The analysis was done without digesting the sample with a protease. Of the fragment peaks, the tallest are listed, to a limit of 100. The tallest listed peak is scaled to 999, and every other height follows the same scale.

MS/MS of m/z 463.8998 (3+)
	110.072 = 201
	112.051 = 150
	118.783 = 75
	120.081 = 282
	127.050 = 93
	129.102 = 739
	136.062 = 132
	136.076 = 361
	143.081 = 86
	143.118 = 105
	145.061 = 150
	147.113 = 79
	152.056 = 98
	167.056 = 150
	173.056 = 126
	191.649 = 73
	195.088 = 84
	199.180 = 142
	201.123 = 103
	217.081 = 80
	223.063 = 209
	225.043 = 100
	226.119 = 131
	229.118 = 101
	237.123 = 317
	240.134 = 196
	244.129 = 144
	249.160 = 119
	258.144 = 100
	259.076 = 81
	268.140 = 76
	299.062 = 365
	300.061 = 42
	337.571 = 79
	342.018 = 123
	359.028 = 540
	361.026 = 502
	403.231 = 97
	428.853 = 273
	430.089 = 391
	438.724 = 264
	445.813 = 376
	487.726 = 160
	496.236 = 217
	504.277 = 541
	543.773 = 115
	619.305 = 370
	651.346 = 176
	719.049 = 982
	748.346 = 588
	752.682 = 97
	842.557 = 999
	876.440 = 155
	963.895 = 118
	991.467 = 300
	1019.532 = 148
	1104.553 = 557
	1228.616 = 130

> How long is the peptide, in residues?
The peptide has 12 residues.

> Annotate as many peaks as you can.
y4 at 504.28, y5 at 619.31, y6 at 748.35, y7 at 876.44, y7²⁺ at 438.72, y8 at 991.47, y8²⁺ at 496.24, y9 at 1104.55, b2 at 173.06, y2-H2O at 217.08, y4-NH3²⁺ at 244.13, y8-NH3²⁺ at 487.73, y9-H2O²⁺ at 543.77, a2 at 145.06, a3 at 258.14

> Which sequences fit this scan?
DGIIDKEDLRDT, 0.99

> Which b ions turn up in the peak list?
b2.